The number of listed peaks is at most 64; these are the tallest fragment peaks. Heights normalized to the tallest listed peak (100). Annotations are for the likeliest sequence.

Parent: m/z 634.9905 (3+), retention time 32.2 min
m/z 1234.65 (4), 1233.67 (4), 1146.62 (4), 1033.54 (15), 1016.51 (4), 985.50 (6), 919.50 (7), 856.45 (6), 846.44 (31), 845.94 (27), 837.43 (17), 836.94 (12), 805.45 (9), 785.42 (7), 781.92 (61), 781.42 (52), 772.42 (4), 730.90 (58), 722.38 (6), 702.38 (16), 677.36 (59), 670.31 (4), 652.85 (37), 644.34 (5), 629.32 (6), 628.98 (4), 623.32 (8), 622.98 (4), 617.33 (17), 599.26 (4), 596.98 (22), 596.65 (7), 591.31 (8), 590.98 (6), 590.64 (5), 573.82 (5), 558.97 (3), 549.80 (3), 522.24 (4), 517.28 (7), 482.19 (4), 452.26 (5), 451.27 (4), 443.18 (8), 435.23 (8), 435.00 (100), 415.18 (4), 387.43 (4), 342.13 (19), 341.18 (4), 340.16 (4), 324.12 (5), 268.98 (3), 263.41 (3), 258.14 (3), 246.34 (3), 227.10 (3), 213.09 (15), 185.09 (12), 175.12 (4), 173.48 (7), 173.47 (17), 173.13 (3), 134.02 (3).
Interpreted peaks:
- 175.12: y1
- 451.27: y3
- 677.36: y5
- 805.45: y6
- 919.50: y7
- 1033.54: y8
- 517.28: y8²⁺
- 1146.62: y9
- 573.82: y9²⁺
- 1233.67: y10
- 617.33: y10²⁺
- 652.85: y11²⁺
- 702.38: y12²⁺
- 730.90: y13²⁺
- 781.42: y14²⁺
- 845.94: y15²⁺
- 596.65: y16³⁺
- 213.09: b2
- 342.13: b3
- 443.18: b4
- 599.26: b6
- 670.31: b7
- 1016.51: y8-NH3
- 644.34: y11-NH3²⁺
- 722.38: y13-NH3²⁺
- 772.42: y14-H2O²⁺
- 836.94: y15-H2O²⁺
- 837.43: y15-NH3²⁺
- 324.12: b3-H2O
- 482.19: b5-H2O
- 185.09: a2
- 415.18: a4
- 628.98: precursor-H2O³⁺
- 629.32: precursor-NH3³⁺
- 227.10: internal-PE
- 258.14: internal-TGV
- 781.92: y14²⁺+i
- 846.44: y15²⁺+i
Candidate: DPETGVASINNKPEYIR, 99%
Precursor mass error: +0.7 ppm | Explained intensity: 69% | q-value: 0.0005 | Source protein: Aldose reductase YakC (yak3, B6JUU4) | Protein's organism: Schizosaccharomyces japonicus | Residues whose order the peaks leave open: P13-E14, Y15-I16

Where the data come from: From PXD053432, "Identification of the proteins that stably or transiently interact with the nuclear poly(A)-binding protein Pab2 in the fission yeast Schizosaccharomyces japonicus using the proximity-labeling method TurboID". Sample species: Schizosaccharomyces japonicus. Conditions of this sample: material: vegetative cells; genotype: parental strain (untagged); treatment: no bait (parental control); extract: streptavidin enrichment of biotinylated proteins. Enzyme used for proteolysis: trypsin. Spectra were acquired by HCD fragmentation; the instrument was Orbitrap Fusion.